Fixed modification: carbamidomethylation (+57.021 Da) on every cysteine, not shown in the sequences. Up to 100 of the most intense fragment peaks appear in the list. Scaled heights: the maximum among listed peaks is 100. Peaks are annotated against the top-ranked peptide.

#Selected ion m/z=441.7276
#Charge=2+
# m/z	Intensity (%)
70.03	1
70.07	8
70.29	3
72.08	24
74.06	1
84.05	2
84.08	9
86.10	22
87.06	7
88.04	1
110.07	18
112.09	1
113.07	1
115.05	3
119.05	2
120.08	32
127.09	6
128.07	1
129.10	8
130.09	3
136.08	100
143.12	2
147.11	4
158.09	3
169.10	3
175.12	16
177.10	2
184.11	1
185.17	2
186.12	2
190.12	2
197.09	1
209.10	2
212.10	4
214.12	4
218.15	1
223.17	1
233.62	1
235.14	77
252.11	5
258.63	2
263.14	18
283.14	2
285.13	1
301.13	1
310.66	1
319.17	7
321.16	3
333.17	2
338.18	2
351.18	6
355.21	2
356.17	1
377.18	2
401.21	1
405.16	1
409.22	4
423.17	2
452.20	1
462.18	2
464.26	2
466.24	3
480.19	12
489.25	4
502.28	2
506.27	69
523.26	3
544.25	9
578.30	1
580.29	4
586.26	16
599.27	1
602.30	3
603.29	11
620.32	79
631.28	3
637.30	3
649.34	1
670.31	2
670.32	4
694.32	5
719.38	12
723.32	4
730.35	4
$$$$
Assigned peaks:
ion	m/z
y1	175.12
y2	338.18
y3	409.22
y4	506.27
y5	620.32
y5++	310.66
y6	719.38
b2	263.14
b3	377.18
y1-NH3	158.09
y2-NH3	321.16
y4-NH3	489.25
y5-NH3	603.29
a2	235.14
internal PA	169.10
internal NP-CO	184.11
internal VN-CO	186.12
internal NP	212.10
internal VN	214.12
internal NPA	283.14
imm P	70.07
imm V	72.08
imm N	87.06
imm R-NH3	112.09
imm Y	136.08
Rank 1: YVNPAYR [99%]
Theoretical neutral mass: 881.4396 Da; Mass error: +1.2 ppm; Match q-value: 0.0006; From protein: o-succinylbenzoate synthase (menC, A0AB37VNN6); Location: 178-184; Protein's organism: Enterobacter cloacae; Measured neutral mass: 881.441 Da

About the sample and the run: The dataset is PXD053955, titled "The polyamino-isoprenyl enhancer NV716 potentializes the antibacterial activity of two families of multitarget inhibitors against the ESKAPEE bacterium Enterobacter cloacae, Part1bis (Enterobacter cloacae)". The sample was obtained from Enterobacter cloacae. Experimental condition: strain: ATCC 23355; material: cell lysate; extract: streptavidin enrichment of click-labelled proteins. Peptides were generated by digestion with trypsin. MS instrument: Q Exactive Plus. Processing: isotope clusters collapsed and converted to charge 1; other peaks left as measured.